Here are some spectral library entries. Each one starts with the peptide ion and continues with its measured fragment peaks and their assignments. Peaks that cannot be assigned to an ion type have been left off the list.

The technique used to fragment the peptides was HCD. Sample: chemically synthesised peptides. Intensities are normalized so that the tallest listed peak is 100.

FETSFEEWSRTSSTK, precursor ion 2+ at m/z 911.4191
120.081 9 Imm-F
129.102 27 y1-H2O
130.086 7 y1-NH3
147.112 21 y1
248.160 10 y2
249.123 19 a2
277.118 29 b2
335.192 12 y3
378.165 12 b3
422.224 6 y4
447.186 7 b4-H2O
465.198 7 b4
523.270 8 y5
679.317 7 y11++
722.835 15 y12++
764.851 7 y13-NH3++
766.399 12 y7
773.363 58 y13++
837.869 13 y14++
902.413 100 parent-H2O++
952.483 24 y8
1081.528 24 y9
1210.567 28 y10
1357.632 18 y11
1444.657 18 y12
1487.639 12 b12
1545.703 12 y13
1574.676 8 b13
1675.734 8 b14
How sure: confident

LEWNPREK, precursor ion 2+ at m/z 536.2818
129.102 3 y1-H2O
130.087 2 y1-NH3
147.113 5 y1
159.092 29 Imm-W
215.139 55 a2
243.134 58 b2
258.145 1 y2-H2O
273.135 3 int. WN-CO
276.155 2 y2
298.119 1 int. EW-H2O
301.129 11 int. WN
316.130 1 int. EW
401.215 3 a3
406.214 1 y6-H2O++
406.706 13 y6-NH3++
415.219 100 y6++
429.213 9 b3
432.254 2 y3
470.736 16 y7-H2O++
479.741 39 y7++
511.297 3 y4-H2O
512.287 2 y4-NH3
515.261 3 a4
527.276 8 parent-H2O++
527.771 14 parent-NH3++
529.310 72 y4
543.256 8 b4
625.339 1 y5-H2O
626.326 4 y5-NH3
643.352 43 y5
796.407 3 b6
811.421 2 y6-H2O
812.406 7 y6-NH3
829.431 98 y6
897.453 1 a7
925.455 5 b7
940.464 1 y7-H2O
958.473 13 y7
How sure: confident